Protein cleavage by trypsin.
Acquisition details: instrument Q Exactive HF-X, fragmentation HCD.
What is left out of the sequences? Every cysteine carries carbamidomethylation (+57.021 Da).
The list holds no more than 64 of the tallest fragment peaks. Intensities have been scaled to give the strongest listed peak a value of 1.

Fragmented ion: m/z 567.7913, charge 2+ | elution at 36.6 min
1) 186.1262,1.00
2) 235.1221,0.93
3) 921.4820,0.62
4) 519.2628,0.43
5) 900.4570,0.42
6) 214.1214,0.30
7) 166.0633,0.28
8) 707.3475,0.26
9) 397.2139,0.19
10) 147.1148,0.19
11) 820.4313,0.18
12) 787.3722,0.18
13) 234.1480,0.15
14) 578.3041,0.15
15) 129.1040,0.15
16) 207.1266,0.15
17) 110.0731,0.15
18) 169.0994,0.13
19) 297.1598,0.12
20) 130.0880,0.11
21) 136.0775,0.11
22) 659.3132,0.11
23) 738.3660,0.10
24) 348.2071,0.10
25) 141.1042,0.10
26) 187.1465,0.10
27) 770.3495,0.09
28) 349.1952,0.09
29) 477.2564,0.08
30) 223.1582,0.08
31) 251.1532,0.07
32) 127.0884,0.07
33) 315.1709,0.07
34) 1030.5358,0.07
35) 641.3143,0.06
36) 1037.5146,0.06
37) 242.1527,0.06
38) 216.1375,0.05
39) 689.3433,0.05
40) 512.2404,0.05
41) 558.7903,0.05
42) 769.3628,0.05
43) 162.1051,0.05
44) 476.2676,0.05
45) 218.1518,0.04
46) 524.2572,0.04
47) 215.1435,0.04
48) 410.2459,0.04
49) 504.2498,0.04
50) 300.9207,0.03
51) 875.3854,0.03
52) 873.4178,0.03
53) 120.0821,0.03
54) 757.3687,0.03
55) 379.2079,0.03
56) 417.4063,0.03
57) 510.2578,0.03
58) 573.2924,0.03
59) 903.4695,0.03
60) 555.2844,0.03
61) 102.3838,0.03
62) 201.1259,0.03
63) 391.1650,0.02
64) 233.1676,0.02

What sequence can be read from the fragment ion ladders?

The precursor sits at m/z 567.7913 with charge 2+, so the neutral mass is 1133.568 Da.

y series, read from the C-terminus, starting from water plus a proton (19.018):
y1 147.1148: +128.0970 = K
y2 234.1480: +87.0332 = S
y3 397.2139: +163.0659 = Y
y4 512.2404: +115.0265 = D
y5 659.3132: +147.0728 = F
y6 787.3722: +128.0590 = Q
y7 900.4570: +113.0848 = L/I
y8 1037.5146: +137.0576 = H
Whole peptide (MH+) minus the last y ion: 97.06 = P

Reading the b ions from the N-terminus, with a proton (1.007) as the start:
b2 235.1221: +234.1148 = a gap that fits A + Y, or F + S, or H + P (order open)
b3 348.2071: +113.0850 = L/I
b4 476.2676: +128.0605 = Q
b6 738.3660: +262.0984 = a gap that fits D + F, or M + M (order open)
The last b ion falls 378.20 short of MH+ minus water, which corresponds to a gap, left open

The peptide comes out as PHIQFDYSK, calculated mass 1133.551 Da. Note that the steps do not separate L from I.

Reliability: 99%
Peak identities:
- 110.0731: immonium H
- 120.0821: immonium F
- 129.1040: y1-H2O
- 130.0880: y1-NH3
- 136.0775: immonium Y
- 147.1148: y1
- 207.1266: a2
- 216.1375: y2-H2O
- 223.1582: int(HI-CO)
- 234.1480: y2
- 235.1221: b2
- 242.1527: int(IQ)
- 251.1532: int(HI)
- 348.2071: b3
- 391.1650: int(QFD)
- 397.2139: y3
- 476.2676: b4
- 504.2498: int(IQFD)
- 510.2578: y8-H2O++
- 512.2404: y4
- 519.2628: y8++
- 659.3132: y5
- 738.3660: b6
- 769.3628: y6-H2O
- 770.3495: y6-NH3
- 787.3722: y6
- 900.4570: y7
- 1037.5146: y8
Further peaks fit a co-eluting peptide: NVTIETGAMAK, charge 2, m/z 567.80; its peaks: b2 214.1214, y2 218.1518, b3 315.1709, y3 349.1952, y5 477.2564, y6 578.3041, y7 707.3475, y8 820.4313, y9 921.4820